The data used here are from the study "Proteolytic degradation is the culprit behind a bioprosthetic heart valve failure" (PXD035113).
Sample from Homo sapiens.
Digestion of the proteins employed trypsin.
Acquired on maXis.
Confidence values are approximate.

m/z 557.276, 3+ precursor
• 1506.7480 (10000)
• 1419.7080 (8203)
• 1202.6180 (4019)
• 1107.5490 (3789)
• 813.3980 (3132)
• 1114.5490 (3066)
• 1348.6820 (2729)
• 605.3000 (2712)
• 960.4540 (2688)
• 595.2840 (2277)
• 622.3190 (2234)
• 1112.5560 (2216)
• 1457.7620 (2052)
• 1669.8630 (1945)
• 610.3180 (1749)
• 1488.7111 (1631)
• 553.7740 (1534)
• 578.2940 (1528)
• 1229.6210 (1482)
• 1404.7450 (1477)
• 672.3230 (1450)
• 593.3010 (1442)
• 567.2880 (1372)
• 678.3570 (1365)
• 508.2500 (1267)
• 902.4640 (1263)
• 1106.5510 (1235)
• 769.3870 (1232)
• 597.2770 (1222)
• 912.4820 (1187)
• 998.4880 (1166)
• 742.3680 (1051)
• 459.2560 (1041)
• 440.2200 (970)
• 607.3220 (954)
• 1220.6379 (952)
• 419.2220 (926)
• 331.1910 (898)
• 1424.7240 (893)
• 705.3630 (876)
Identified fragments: y13 (1506.7480), y12 (1419.7080), y10-NH3 (1202.6180), y7 (813.3980), y11 (1348.6820), y5 (605.3000), y10++ (610.3180), y13-H2O (1488.7111), y9++ (553.7740), internal AELH[Carbamidomethyl] (508.2500), y9 (1106.5510), y8 (912.4820), y6 (742.3680), y4 (419.2220)
Suggested sequence: YSAELH[Carbamidomethyl]VAHWNSAK, strong
Modifications: carbamidomethylation on H6
Formula: C75H108N22O22
Theoretical neutral mass: 1668.8009 Da
Bonds covered: 10 of 13
Residues whose order the peaks leave open: N11-K14